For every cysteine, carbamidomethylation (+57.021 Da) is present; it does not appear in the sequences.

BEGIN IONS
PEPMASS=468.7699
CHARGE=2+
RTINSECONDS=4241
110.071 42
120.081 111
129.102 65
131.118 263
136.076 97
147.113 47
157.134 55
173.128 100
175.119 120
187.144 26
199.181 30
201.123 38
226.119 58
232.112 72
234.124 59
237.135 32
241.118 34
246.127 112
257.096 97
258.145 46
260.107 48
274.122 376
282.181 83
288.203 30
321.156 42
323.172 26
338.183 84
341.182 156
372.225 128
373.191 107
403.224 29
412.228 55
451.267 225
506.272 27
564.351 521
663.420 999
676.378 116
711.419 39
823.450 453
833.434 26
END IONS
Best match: LCVLLYR
Estimated confidence: 99%
Chemical formula: C43H73N11O10S
Intensity explained: 65%
Backbone bonds with an ion: 6 of 6
Protein: Complement C1q subcomponent subunit C (C1QC, P02747)
Peptide ends: one end was not made by the enzyme
Explained peaks: 663.420 -> y5 | 564.351 -> y4 | 823.450 -> y6 | 274.122 -> b2 | 451.267 -> y3 | 175.119 -> y1 | 246.127 -> a2 | 373.191 -> b3 | 136.076 -> imm. Y | 338.183 -> y2 | 232.112 -> int(CV-CO) | 412.228 -> y6^2 | 260.107 -> int(CV) | 321.156 -> y2-NH3

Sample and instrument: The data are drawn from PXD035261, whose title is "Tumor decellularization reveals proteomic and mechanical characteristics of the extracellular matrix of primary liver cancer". This sample is of Homo sapiens origin. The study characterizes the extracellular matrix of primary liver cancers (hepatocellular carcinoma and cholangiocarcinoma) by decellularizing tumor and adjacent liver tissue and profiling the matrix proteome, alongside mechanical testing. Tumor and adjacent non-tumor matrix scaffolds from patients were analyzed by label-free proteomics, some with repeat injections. Enzyme used for proteolysis: trypsin. Setup: Orbitrap Fusion Lumos, HCD.